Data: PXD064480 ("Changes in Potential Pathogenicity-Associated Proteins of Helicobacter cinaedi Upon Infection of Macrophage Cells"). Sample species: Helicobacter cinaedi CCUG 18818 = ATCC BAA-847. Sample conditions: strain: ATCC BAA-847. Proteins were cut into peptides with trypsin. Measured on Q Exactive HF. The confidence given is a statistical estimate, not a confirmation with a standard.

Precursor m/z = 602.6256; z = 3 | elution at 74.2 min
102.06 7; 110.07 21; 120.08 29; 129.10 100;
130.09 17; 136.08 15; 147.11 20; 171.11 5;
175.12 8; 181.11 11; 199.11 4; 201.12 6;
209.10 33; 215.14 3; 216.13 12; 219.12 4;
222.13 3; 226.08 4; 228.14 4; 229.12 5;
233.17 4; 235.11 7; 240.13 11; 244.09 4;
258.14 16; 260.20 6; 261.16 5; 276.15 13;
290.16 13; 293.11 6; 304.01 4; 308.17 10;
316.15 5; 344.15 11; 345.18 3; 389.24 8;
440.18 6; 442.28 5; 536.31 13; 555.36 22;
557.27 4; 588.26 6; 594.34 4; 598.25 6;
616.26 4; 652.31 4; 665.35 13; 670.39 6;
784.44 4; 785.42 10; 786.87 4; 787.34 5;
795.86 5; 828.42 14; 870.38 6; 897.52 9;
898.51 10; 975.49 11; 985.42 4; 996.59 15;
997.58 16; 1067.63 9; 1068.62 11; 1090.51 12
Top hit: SKENEKDFYEFLEK
Certainty: 99%
Mods: none
Molecular formula: C82H120N18O28
Calculated monoisotopic mass: 1804.8519 Da
Mass error: +1.7 ppm
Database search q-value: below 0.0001
From protein: Type III restriction enzyme, res subunit (HCBAA847_2192, A0AAI8MKW2)
Protein's organism: Helicobacter cinaedi
Neutral mass: 1804.855 Da
Interpreted peaks: 147.11 is y1+ +K, 276.15 is y2+ +E, 389.24 is y3+ +L, 536.31 is y4+ +F, 665.35 is y5+ +E, 828.42 is y6+ +Y, 975.49 is y7+ +F, 1090.51 is y8+ +D, 795.86 is y12++, 216.13 is b2+ +SK, 345.18 is b3+ +E, 588.26 is b5+ +NE, 129.10 is y1-H2O+, 130.09 is y1-NH3+, 258.14 is y2-H2O+, 786.87 is y12-H2O++, 787.34 is y12-NH3++, 199.11 is b2-NH3+, 440.18 is internal FYE, 102.06 is Imm-E, 120.08 is Imm-F, 136.08 is Imm-Y